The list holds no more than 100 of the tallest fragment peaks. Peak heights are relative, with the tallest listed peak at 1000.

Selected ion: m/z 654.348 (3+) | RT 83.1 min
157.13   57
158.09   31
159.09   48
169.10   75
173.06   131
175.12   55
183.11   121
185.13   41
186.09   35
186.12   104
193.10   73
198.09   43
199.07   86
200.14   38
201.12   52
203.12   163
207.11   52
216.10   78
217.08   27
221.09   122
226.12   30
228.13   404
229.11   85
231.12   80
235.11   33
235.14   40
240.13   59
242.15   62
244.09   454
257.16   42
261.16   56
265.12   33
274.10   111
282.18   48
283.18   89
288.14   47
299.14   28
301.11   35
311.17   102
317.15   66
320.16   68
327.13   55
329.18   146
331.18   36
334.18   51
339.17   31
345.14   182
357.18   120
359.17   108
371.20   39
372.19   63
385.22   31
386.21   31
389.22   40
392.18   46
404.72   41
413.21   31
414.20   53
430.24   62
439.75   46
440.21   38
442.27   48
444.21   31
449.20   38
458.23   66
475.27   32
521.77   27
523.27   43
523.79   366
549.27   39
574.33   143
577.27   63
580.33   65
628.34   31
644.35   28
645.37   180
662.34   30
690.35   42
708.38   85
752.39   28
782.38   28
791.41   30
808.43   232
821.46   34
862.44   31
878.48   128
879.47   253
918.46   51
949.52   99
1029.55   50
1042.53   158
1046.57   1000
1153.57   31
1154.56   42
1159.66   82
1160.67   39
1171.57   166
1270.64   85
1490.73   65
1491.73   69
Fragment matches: y9 (1046.57); internal-DGA (244.09); b3 (228.13); y9(2+) (523.79); internal-TDGA (345.14); y7 (878.48); internal-DGAL (357.18); internal-TDG (274.10); b4 (359.17); y8 (949.52); y5 (708.38); y10 (1159.66); y10(2+) (580.33); internal-GAL (242.15); y1 (175.12); y9-NH3 (1029.55); internal-ALP (282.18); internal-GVM (288.14); y7(2+) (439.75); y4 (523.27); a3 (200.14); a4 (331.18); y6 (821.46); y8(2+) (475.27); y1-NH3 (158.09); internal-PAG (226.12); y12(2+) (644.35)
Best match: AGVMVTDGALPAGIK(cam)NYAR, fairly confident, 90%
Modified residues: carbamidomethylation on K15; Elemental formula: C85H141N25O26S; Calculated mass: 1960.0200 Da; Intensity explained: 43%; Bonds covered: 11 of 18; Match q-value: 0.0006; Species: Cupriavidus metallidurans

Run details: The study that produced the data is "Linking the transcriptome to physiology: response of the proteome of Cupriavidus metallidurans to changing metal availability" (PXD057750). Taxon: Cupriavidus metallidurans CH34. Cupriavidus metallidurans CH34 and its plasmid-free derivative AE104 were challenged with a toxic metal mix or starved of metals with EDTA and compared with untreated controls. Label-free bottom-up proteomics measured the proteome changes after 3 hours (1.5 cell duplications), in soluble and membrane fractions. Sample details: medium: Tris-buffered mineral salt medium with sodium gluconate. The proteins had been digested by trypsin. The peptide ions were fragmented by HCD; the mass spectrometer was Orbitrap Exploris 480.